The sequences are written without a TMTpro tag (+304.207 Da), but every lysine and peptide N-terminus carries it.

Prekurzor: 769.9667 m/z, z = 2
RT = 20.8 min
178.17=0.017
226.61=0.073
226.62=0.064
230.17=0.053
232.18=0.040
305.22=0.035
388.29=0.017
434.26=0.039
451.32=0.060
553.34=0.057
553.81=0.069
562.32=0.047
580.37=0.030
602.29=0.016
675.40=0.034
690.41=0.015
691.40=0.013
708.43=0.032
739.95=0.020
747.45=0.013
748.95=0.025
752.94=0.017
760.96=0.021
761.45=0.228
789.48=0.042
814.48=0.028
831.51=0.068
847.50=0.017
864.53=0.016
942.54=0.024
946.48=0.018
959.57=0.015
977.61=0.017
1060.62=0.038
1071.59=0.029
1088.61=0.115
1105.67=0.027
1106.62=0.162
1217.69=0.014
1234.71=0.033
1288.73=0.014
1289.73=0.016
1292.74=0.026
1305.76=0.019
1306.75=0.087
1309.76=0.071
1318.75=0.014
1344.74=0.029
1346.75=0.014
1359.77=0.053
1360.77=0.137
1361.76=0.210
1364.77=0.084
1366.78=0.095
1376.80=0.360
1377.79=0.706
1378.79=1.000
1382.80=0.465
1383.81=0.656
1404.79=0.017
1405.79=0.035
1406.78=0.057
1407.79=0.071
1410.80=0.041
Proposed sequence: EQLRQEK
Conf.: 0.99
Molecular formula: C54[13C]14H117N15[15N]4O20 | Calculated monoisotopic mass: 1537.9073 Da | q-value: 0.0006 | Measured neutral mass: 1537.919 Da
Fragment ions: parent-NH3++ = 761.45, b_6+ = 1088.61, b_4+ = 831.51, y_1+ = 451.32, y_6++ = 553.34, b_2+ = 562.32, b_1+ = 434.26, a_6+ = 1060.62, tag ion = 305.22, b_3+ = 675.40, y_3+ = 708.43, y_2+ = 580.37, b_6-NH3+ = 1071.59, b_4-NH3+ = 814.48, y_6+ = 1105.67, b_5-NH3+ = 942.54, parent-H2O++ = 760.96, y_5+ = 977.61, y_4-NH3+ = 847.50, y_4+ = 864.53, b_5+ = 959.57, y_3-H2O+ = 690.41, y_3-NH3+ = 691.40

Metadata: The sample was taken from Mus musculus. Sample conditions: run type: fraction series; material: neocortex; fraction: basic pH fraction 64. The enzyme used for digestion was trypsin. Instrument: Orbitrap Exploris 480; fragmentation: HCD.